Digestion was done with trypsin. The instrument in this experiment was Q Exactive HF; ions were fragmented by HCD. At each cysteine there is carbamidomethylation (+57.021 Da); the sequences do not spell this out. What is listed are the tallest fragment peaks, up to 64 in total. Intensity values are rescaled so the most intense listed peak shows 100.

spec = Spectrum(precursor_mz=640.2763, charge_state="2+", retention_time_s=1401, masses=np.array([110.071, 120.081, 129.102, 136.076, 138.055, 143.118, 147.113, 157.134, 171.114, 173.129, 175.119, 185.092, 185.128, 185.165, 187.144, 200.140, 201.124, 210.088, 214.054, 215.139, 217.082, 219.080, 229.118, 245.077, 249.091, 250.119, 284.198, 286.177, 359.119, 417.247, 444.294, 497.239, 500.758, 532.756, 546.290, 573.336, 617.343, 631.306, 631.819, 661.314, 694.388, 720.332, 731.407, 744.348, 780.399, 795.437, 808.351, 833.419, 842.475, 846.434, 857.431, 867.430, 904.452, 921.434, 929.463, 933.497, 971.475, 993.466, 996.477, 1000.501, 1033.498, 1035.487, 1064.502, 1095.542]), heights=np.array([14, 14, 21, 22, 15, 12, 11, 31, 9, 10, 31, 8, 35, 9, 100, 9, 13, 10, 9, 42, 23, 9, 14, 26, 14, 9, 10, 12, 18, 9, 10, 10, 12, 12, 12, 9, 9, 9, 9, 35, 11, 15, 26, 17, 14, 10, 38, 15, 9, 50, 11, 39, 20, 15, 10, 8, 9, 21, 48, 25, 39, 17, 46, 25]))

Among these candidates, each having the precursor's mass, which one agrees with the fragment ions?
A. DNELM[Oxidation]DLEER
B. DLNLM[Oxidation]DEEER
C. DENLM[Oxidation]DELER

DENLM[Oxidation]DELER, listed as C.

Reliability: very strong
Ions assigned: y1 +R at 175.119, y3 +LE at 417.247, y4 +E at 546.290, y5 +D at 661.314, y6 +M[Oxidation] at 808.351, y7 +L at 921.434, y8 +N at 1035.487, b2 +DE at 245.077, b3 +N at 359.119, y6-CH4SO at 744.348, y7-CH4SO at 857.431, y8-CH4SO at 971.475, a2 at 217.082